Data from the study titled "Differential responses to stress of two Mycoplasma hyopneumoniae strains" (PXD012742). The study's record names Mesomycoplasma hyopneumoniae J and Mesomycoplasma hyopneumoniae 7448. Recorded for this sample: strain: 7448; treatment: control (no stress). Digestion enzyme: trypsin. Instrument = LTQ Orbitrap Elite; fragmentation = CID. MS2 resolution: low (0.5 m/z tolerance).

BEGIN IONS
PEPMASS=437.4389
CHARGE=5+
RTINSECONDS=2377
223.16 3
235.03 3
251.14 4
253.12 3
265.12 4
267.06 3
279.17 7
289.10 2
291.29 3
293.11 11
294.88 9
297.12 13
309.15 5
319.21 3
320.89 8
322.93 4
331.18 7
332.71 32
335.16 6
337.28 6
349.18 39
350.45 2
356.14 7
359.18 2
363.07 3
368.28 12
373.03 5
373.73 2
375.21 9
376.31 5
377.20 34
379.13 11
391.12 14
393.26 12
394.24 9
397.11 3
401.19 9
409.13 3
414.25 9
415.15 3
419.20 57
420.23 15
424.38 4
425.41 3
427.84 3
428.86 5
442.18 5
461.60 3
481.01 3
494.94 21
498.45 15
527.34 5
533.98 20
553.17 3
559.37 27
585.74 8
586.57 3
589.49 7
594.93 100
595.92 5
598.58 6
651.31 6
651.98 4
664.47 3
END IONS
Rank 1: ALEHHSEAIEALFAHIPGLK
Confidence: 90%
Modifications: none; Molecular formula: C100H155N27O28; Share of listed intensity explained: 38%; Backbone bonds with an ion: 8 of 19; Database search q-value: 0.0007; Protein's organism: Mesomycoplasma hyopneumoniae; Observed mass: 2182.158 Da
Peak labels: 294.88 -> b5++ | 332.71 -> y6++ | 368.28 -> y7++ | 414.25 -> y4+ | 494.94 -> b9++ | 498.45 -> y9++ | 527.34 -> y5+ | 533.98 -> y10++ | 559.37 -> b10++ | 594.93 -> b11++ | 664.47 -> y6+